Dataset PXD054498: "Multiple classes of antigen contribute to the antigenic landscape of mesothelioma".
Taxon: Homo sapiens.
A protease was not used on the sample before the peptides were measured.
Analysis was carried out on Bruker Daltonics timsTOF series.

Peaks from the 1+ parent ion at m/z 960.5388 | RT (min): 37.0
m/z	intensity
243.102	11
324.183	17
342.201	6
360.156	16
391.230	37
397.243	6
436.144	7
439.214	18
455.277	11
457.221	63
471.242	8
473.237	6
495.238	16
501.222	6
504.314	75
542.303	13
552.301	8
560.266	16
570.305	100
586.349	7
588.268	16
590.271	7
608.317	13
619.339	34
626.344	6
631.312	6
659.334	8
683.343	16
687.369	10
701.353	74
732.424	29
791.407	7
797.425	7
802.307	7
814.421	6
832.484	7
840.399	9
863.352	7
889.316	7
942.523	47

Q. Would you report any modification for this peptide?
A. No, none.

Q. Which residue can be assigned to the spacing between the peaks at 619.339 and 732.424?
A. Here the gap is 113.085, a match for leucine or isoleucine (L/I) with its residue mass of 113.084.

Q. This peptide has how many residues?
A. Residues: 8.

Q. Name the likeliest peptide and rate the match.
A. EVIDLMIK
ID confidence: confident, 99%

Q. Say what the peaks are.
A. 570.305 -> b5 | 504.314 -> y4 | 701.353 -> b6 | 457.221 -> b4 | 942.523 -> precursor-H2O | 391.230 -> y3 | 619.339 -> y5 | 732.424 -> y6 | 439.214 -> b4-H2O | 683.343 -> b6-H2O | 360.156 -> int DLM | 542.303 -> a5 | 552.301 -> b5-H2O | 473.237 -> int IDLM | 814.421 -> b7 | 342.201 -> b3

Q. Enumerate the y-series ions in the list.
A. y3, y4, y5 and y6.

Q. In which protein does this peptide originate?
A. PHD finger protein 10 (PHF10, Q8WUB8), residues 145 to 152.

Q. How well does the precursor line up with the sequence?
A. Calculation gives m/z 960.5434, hence an error of -4.8 ppm.